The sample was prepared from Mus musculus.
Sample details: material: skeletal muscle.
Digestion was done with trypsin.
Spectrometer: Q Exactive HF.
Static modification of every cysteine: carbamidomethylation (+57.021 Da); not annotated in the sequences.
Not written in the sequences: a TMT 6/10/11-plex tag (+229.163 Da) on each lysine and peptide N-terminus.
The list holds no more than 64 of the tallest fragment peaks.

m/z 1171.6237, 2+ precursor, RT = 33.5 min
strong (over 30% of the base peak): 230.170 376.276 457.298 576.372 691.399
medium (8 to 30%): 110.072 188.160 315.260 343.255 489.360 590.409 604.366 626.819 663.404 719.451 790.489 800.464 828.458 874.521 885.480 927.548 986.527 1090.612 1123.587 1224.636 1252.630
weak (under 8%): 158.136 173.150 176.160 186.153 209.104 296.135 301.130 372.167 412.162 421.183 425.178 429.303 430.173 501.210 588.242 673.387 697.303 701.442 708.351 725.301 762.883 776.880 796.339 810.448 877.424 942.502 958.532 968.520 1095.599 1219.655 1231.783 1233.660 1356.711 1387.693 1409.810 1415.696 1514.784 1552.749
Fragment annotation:
m/z 376.28: y1 +K
m/z 489.36: y2 +I
m/z 590.41: y3 +T
m/z 719.45: y4 +E
m/z 790.49: y5 +A
m/z 927.55: y6 +H
m/z 1090.61: y7 +Y
m/z 1219.66: y8 +E
m/z 1356.71: y9 +H
m/z 1514.78: y11 +GT
m/z 343.26: b1 +L
m/z 457.30: b2 +N
m/z 604.37: b3 +F
m/z 691.40: b4 +S
m/z 828.46: b5 +H
m/z 885.48: b6 +G
m/z 986.53: b7 +T
m/z 1123.59: b8 +H
m/z 1252.63: b9 +E
m/z 626.82: b9(2+)
m/z 1415.70: b10 +Y
m/z 708.35: b10(2+)
m/z 1552.75: b11 +H
m/z 776.88: b11(2+)
m/z 701.44: y4-H2O
m/z 673.39: b4-H2O
m/z 810.45: b5-H2O
m/z 968.52: b7-H2O
m/z 315.26: a1
m/z 429.30: a2
m/z 576.37: a3
m/z 663.40: a4
m/z 800.46: a5
m/z 958.53: a7
m/z 1095.60: a8
m/z 1224.64: a9
m/z 1387.69: a10
m/z 209.10: internal HA
m/z 296.14: internal HGT
m/z 301.13: internal YH
m/z 372.17: internal FSH
m/z 412.16: internal HEY-H2O
m/z 425.18: internal GTHE
m/z 430.17: internal HEY
m/z 501.21: internal EYHA
m/z 110.07: Imm-H
m/z 230.17: whole tag
Sequence: LNFSHGTHEYHAETIK (0.99)
PTMs: only the fixed ones
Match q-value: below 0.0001
Source protein: Pyruvate kinase PKM (Pkm, P52480)
Position in protein: 74-89
Order taken from the database: none